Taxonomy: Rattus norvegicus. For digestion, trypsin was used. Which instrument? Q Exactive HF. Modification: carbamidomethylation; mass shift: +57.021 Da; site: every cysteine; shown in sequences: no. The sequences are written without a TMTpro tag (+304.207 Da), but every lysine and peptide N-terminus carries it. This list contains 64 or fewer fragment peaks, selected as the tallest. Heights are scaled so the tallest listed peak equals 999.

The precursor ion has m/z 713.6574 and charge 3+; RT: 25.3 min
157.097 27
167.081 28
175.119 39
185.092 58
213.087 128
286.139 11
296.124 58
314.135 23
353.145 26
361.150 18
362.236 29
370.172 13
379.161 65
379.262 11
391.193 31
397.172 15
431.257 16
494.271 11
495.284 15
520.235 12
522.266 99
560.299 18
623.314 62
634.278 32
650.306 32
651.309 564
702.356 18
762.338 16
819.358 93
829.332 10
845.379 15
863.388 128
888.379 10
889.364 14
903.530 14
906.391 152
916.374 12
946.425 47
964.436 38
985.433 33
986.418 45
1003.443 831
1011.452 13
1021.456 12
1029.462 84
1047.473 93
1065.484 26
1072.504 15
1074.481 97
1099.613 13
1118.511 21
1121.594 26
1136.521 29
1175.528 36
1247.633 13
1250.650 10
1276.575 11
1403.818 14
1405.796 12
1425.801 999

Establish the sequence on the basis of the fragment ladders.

The precursor m/z of 713.6574 at charge 3+ translates to a neutral mass of 2137.950 Da.

y-ion ladder, read starting at the C-terminus, from H2O plus a proton (19.018):
y1 175.119: +156.101 = R
y3 391.193: +216.074 = possibly D + T, or E + S
y4 520.235: +129.042 = E
y5 634.278: +114.043 = N
y6 762.338: +128.060 = Q
y7 819.358: +57.020 = G
y8 906.391: +87.033 = S
y9 1003.443: +97.052 = P
y10 1074.481: +71.038 = A
y11 1175.528: +101.047 = T
y12 1276.575: +101.047 = T
Between the last y ion and the whole peptide (MH+): 862.38 = residues not identified by this step

From the N-terminus, the b series, with one proton (1.007) as its origin:
b1 362.236: +361.229 = G with the terminal +304.21
b2 522.266: +160.030 = C(+57.02)
b3 651.309: +129.043 = E
b5 863.388: +212.079 = possibly D + P
b6 964.436: +101.048 = T
b7 1065.484: +101.048 = T
b8 1136.521: +71.037 = A

What the steps support is GCE[212.079 Da]TTAPSGQNE[216.074 Da]R; they leave the rest open.

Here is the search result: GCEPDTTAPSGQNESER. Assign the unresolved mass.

Gap 212.079 -> PD (212.080)
Gap 216.074 -> SE (216.075)
Total: 2137.951 Da calculated, 2137.950 Da from the precursor.

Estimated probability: 99%
Assigned peaks: 1003.44 is y(9) | 651.31 is b(3) | 906.39 is y(8) | 213.09 is internal PD | 863.39 is b(5) | 522.27 is b(2) | 1074.48 is y(10) | 819.36 is y(7) | 1047.47 is b(7)-H2O | 623.31 is a(3) | 296.12 is internal PDT-H2O | 185.09 is internal PS | 946.43 is b(6)-H2O | 986.42 is y(9)-NH3 | 175.12 is y(1) | 964.44 is b(6) | 1175.53 is y(11) | 985.43 is y(9)-H2O | 634.28 is y(5) | 391.19 is y(3) | 362.24 is b(1) | 1136.52 is b(8) | 167.08 is internal PS-H2O | 157.10 is internal PS-CO | 1065.48 is b(7) | 314.14 is internal PDT | 1118.51 is b(8)-H2O | 762.34 is y(6) | 845.38 is b(5)-H2O | 889.36 is y(16)++ | 370.17 is internal PSGQ | 520.24 is y(4) | 1276.58 is y(12) | 494.27 is a(2) | 888.38 is y(8)-H2O